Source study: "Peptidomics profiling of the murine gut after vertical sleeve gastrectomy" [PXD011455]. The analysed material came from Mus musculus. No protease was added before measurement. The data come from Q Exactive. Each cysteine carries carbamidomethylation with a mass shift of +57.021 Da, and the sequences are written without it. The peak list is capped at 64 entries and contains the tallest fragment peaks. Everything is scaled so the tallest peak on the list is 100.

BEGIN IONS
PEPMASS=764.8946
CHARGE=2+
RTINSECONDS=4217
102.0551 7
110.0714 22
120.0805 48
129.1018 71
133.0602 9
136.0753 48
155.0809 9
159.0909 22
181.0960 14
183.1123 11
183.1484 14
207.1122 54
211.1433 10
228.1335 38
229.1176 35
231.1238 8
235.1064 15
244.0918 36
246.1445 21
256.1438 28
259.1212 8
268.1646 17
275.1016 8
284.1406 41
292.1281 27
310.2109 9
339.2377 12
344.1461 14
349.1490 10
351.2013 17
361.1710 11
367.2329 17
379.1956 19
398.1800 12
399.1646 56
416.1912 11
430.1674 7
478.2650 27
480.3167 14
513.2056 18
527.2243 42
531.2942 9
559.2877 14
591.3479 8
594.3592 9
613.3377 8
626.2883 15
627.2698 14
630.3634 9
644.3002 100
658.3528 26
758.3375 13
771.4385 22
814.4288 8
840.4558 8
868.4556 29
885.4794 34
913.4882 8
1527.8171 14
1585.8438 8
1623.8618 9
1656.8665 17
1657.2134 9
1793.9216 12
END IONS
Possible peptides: {"YQGPIVLNPWDQV": "99%"}
Modified residues: none | Molecular formula: C72H105N17O20 | Calculated mass: 1527.7722 Da | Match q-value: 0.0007 | Source protein: Alpha-S2-casein (CSN1S2, P02663) | Residues: 115-127 | Protein's organism: Bos taurus
Fragment matches: 136.08 = immonium Y | 159.09 = immonium W | 228.13 = y2-H2O | 229.12 = y2-NH3 | 246.14 = y2 | 268.16 = int GPI | 275.10 = b2-NH3 | 292.13 = b2 | 310.21 = int PIV | 344.15 = y3-NH3 | 349.15 = b3 | 361.17 = y3 | 367.23 = int GPIV | 398.18 = int NPW | 399.16 = int PWD | 430.17 = int WDQ | 513.21 = int NPWD | 527.22 = int PWDQ | 531.29 = a5 | 559.29 = b5 | 626.29 = y5-H2O | 627.27 = y5-NH3 | 644.30 = y5 | 658.35 = b6 | 758.34 = y6 | 771.44 = b7 | 868.46 = b8-NH3 | 885.48 = b8